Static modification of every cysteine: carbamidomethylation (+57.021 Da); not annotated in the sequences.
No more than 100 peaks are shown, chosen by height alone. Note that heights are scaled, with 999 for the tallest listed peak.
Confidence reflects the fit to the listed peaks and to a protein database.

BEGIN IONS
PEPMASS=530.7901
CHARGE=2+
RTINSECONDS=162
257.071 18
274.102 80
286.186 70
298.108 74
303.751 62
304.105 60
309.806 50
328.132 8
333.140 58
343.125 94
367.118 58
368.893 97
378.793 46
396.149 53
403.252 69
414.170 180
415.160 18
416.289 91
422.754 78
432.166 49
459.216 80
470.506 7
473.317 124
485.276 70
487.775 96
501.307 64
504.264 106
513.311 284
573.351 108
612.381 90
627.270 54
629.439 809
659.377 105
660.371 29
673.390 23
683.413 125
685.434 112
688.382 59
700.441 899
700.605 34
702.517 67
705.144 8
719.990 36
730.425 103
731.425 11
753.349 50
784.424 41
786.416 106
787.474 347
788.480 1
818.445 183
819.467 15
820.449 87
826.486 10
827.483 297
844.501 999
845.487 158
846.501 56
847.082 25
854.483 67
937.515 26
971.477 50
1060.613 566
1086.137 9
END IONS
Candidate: SEGSAVGGLRK, 99%
PTMs: none; Molecular formula: C43H77N15O16; Monoisotopic mass: 1059.5673 Da; Explained intensity: 47%; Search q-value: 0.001; Neutral mass: 1059.566 Da; Order not fixed by the main ion series: S1-E2, V6-G7, L9-K11
Fragment matches:
ion	m/z
b3	274.102
y2-NH3	286.186
b4-H2O	343.125
y3	416.289
y9++	422.754
b5	432.166
y4	473.317
y5-NH3	513.311
y6-NH3	612.381
b8-H2O	627.270
y7-NH3	683.413
y7	700.441
y8	787.474
y8 isotope	788.480
y9-H2O	826.486
y9-NH3	827.483
y9	844.501

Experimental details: Protein digestion was performed with trypsin. Source instrument: timsTOF Pro.